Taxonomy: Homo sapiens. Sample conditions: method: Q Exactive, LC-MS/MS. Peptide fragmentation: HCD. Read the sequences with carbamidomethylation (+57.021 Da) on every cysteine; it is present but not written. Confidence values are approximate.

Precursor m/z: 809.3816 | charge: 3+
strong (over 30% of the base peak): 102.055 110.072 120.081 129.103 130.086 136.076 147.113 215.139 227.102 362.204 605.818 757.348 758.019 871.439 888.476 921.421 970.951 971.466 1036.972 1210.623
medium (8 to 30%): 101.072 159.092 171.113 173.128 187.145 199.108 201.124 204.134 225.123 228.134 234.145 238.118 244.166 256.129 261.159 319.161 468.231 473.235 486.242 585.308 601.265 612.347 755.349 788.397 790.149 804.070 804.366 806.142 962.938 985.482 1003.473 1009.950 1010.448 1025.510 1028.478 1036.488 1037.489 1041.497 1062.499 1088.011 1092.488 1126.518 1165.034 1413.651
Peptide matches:
1) VGPTMVGDEQSDPELMQHLGASK [very likely, 90%]
Modifications: none
Theoretical neutral mass: 2425.1254 Da
Mass error: -1.0 ppm
Matched intensity: 54%
Stretches of unproven order: V1-T4, G7-D8, E9-D12, P13-L15, M16-Q17, H18-L19, G20-A21
Assignments:
101.072	imm Q
102.055	imm E
110.072	imm H
129.103	a2+
130.086	y1-NH3+
147.113	y1+
171.113	internal LG
199.108	internal PT
227.102	internal PE
234.145	y2+
238.118	internal GPT-H2O
256.129	internal GPT
362.204	y4+
468.231	b5-H2O+
486.242	b5+
585.308	b6+
601.265	internal PTMVGD
605.818	y11++
612.347	y6+
757.348	b8+
871.439	y8+
921.421	y17++
970.951	y18++
1036.488	y19++
1126.518	y21-H2O++
1210.623	y11+